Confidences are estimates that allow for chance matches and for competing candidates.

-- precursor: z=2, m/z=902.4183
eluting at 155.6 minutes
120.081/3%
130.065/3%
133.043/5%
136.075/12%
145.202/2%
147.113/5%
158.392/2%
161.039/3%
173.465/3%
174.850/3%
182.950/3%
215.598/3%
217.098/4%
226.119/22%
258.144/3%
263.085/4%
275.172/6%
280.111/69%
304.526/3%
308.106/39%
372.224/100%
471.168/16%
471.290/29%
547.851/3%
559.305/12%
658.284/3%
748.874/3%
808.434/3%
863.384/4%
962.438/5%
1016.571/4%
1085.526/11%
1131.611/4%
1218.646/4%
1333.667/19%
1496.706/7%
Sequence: C[Carbamidomethyl]FYN[Deamidated]SDGDFLIVPQK
Match probability: 99%
Modified residues: carbamidomethylation on C1 and deamidation on N4; Molecular formula: C82H118N18O26S; Backbone bonds with an ion: 9 of 14; Protein: Homogentisate 1,2-dioxygenase (HGD, Q93099); Residues: 146-160; Protein's organism: Homo sapiens; Residues whose order the peaks leave open: C1-F2, G7-I11
Annotated peaks:
* 147.11 = y1
* 275.17 = y2
* 372.22 = y3
* 471.29 = y4
* 1016.57 = y9
* 1131.61 = y10
* 1218.65 = y11
* 1333.67 = y12
* 1496.71 = y13
* 748.87 = y13^2
* 308.11 = b2
* 471.17 = b3
* 258.14 = y2-NH3
* 133.04 = a1
* 280.11 = a2
* 226.12 = int. PQ
* 120.08 = imm F
* 136.08 = imm Y

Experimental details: Material from Homo sapiens was analysed. Conditions of this sample: method: Q Exactive, LC-MS/MS. Digestion enzyme: trypsin. Fragmentation mode: HCD.